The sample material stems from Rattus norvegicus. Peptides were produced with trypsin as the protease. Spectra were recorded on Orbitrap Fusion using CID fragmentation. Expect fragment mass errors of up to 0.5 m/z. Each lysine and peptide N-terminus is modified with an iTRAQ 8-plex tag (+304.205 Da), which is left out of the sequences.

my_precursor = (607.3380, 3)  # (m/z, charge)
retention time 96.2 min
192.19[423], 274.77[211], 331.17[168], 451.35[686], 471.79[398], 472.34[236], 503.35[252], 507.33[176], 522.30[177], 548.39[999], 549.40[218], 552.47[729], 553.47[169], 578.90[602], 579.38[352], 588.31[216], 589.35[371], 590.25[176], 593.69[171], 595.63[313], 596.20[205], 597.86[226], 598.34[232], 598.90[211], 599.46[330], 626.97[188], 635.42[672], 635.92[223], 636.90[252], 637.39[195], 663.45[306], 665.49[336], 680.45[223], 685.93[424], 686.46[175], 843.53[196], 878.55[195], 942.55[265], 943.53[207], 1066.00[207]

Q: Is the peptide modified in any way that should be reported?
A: No modification to report.

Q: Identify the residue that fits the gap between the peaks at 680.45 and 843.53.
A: Observed difference: 163.08. Matching residue: tyrosine (Y). Residue mass: 163.06.

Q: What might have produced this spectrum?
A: DFIYVSQDPK
Match probability: 99%

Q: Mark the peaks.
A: 548.39: y(2), 451.35: y(1), 471.79: b(5)++, 579.38: b(7)++, 663.45: y(3), 942.55: b(5), 636.90: b(8)++, 680.45: b(3), 549.40: y(2) 13C, 274.77: y(2)++, 843.53: b(4), 878.55: y(5)

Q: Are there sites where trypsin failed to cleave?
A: No site was missed.

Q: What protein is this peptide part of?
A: Trifunctional enzyme subunit beta, mitochondrial (Hadhb, Q60587), residues 340 to 349.

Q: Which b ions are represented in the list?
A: b3, b4, b5, b7 and b8.

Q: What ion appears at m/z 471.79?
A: At m/z 471.79: b(5)++, corresponding to the first 5 residues (DFIYV), charge 2+.